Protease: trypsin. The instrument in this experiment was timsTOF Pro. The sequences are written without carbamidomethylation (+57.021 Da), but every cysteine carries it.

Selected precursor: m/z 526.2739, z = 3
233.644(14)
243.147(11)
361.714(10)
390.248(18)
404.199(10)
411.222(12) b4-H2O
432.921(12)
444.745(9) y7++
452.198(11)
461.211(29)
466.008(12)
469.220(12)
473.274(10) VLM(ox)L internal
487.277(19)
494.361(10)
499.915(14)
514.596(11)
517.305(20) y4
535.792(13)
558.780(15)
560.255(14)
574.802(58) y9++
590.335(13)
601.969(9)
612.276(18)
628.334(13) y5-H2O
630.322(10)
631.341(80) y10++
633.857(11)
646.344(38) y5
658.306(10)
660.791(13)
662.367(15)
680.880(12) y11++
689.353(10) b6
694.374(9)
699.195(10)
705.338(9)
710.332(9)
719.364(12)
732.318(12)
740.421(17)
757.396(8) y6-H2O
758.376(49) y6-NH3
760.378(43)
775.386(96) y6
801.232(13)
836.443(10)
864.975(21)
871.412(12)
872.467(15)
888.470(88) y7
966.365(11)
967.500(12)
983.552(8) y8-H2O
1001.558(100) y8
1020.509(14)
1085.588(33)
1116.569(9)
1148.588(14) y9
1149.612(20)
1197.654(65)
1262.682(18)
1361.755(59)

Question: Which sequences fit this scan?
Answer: DTVLM(ox)LIEEQNKK, very strong, 99%

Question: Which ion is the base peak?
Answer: The ion at m/z 1001.558 is y8, corresponding to the last 8 residues (LIEEQNKK), charge 1+.